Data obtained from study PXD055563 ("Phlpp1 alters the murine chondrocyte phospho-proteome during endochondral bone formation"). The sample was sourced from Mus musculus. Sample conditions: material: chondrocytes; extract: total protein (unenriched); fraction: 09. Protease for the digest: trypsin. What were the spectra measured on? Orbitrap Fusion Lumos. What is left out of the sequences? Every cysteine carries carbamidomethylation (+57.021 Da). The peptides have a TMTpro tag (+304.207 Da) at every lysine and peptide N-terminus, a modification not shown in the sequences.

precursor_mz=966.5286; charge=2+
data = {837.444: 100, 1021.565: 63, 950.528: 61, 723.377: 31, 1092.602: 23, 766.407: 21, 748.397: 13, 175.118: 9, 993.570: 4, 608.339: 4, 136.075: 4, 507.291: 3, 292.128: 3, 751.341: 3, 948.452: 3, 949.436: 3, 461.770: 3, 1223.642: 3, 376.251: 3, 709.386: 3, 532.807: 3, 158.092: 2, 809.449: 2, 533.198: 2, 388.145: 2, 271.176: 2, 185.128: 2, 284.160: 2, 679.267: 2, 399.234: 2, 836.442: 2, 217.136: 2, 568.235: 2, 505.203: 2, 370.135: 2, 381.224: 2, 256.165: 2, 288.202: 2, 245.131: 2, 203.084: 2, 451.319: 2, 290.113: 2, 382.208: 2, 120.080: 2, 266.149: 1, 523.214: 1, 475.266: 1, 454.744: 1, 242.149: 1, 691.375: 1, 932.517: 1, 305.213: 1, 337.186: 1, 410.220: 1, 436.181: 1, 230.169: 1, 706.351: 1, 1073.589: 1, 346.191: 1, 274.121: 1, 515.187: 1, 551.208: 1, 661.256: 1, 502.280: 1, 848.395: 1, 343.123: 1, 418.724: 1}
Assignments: b1 376.25; b2 507.29; b3 608.34; b4 709.39; b5 766.41; b6 837.44; b7 950.53; b8 1021.57; b9 1092.60; b10 1223.64; b4-18 691.38; b5-18 748.40; b7-18 932.52; a6 809.45; a8 993.57; int. AI 185.13; int. AM 203.08; int. ML-28 217.14; int. GAI 242.15; int. ML 245.13; int. AIA 256.17; int. AAM 274.12; imm Y 136.08; tag ion 305.21
Peptide: AMTTGAIAAMLSTILY (confident, 99%)
Modified residues: only the fixed ones
Formula: C80[13C]7H147N17[15N]2O25S2
Calculated monoisotopic mass: 1931.0432 Da
From protein: Proteasome subunit beta type-1 (Psmb1, O09061)
Species: Mus musculus
Measured neutral mass: 1931.043 Da
Cleavage: one end was not made by the enzyme
Stretches of unproven order: L11-Y16